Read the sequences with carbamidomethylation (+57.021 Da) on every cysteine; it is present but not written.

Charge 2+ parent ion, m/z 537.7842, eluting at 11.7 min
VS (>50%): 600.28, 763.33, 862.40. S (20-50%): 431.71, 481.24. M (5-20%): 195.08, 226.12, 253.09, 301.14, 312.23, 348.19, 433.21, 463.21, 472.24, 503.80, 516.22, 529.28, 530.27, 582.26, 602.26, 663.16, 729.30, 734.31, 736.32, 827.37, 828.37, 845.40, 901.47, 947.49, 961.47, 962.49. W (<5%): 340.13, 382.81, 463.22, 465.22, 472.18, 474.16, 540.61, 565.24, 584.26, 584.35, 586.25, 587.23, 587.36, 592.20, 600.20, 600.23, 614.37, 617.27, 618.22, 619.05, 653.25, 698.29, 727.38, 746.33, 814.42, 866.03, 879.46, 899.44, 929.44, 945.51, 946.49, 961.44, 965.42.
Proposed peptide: LVVYHDSNK
Conf.: confident
Chemical formula: C48H75N13O15 | Theoretical neutral mass: 1073.5506 Da | Precursor error: +3.1 ppm | Share of listed intensity explained: 62% | From protein: Uncharacterized protein (SAMN05444388_101456, A0A1M5GKI6) | Position in protein: 305-313 | Species: Flavobacterium johnsoniae | Termini: one end was not made by the enzyme | Order not shown by the fragments: N8-K9
Fragment ions: b(3) 312.23, int. HDS 340.13, y(3) 348.19, y(7)++ 431.71, y(4) 463.21, y(8)-H2O++ 472.24, y(8)++ 481.24, precursor-NH3++ 529.28, y(5)-H2O 582.26, y(5) 600.28, b(6) 727.38, y(6) 763.33, b(7) 814.42, y(7) 862.40, y(8) 961.47

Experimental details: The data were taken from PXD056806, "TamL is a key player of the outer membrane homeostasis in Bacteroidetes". The analysed material came from Flavobacterium johnsoniae. Sample details: medium: CYE medium. The enzyme used for digestion was trypsin. Mass spectrometer: timsTOF Pro.